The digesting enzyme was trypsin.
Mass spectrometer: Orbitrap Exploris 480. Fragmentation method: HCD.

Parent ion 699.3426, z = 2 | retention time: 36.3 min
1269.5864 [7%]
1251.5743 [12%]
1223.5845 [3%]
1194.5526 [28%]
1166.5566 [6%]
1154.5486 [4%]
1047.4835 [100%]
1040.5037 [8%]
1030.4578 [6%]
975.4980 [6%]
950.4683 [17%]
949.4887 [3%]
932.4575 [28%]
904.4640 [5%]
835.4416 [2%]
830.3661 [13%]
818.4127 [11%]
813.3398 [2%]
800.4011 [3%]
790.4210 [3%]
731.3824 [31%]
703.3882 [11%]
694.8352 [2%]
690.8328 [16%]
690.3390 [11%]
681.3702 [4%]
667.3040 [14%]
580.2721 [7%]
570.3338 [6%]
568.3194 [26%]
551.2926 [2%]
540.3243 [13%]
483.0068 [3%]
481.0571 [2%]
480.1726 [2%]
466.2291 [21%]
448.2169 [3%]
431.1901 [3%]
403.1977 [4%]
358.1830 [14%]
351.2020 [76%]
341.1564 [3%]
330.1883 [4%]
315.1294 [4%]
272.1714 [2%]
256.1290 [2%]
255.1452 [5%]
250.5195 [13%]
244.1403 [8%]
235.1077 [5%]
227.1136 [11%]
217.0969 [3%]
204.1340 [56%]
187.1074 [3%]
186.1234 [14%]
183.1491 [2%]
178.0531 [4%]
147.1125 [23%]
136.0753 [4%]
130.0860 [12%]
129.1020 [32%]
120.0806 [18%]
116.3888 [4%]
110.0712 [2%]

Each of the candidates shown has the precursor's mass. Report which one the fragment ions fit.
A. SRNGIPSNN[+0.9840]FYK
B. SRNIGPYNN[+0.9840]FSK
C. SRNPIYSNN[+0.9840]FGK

C, sequence SRNPIYSNN[+0.9840]FGK. Matches among the b and y ions: 6 for A, 6 for B and 18 for C.

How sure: very high, 99%
Ion assignments: immonium F at 120.0806, y1-H2O at 129.1020, y1-NH3 at 130.0860, immonium Y at 136.0753, y1 at 147.1125, y2-H2O at 186.1234, y2-NH3 at 187.1074, y2 at 204.1340, b2-NH3 at 227.1136, b2 at 244.1403, a3 at 330.1883, b3-NH3 at 341.1564, y3 at 351.2020, b3 at 358.1830, y4-H2O at 448.2169, y4 at 466.2291, int YSNN[+0.9840] at 480.1726, a5 at 540.3243, b5-NH3 at 551.2926, b5 at 568.3194, y5 at 580.2721, y6 at 667.3040, p-H2O^2 at 690.3390, p-NH3^2 at 690.8328, a6 at 703.3882, b6 at 731.3824, a7 at 790.4210, b7-H2O at 800.4011, y7-NH3 at 813.3398, b7 at 818.4127, y7 at 830.3661, a8 at 904.4640, b8 at 932.4575, b9-NH3 at 1030.4578, y9 at 1040.5037, b9 at 1047.4835, y10 at 1154.5486, a10 at 1166.5566, b10 at 1194.5526, a11 at 1223.5845, b11 at 1251.5743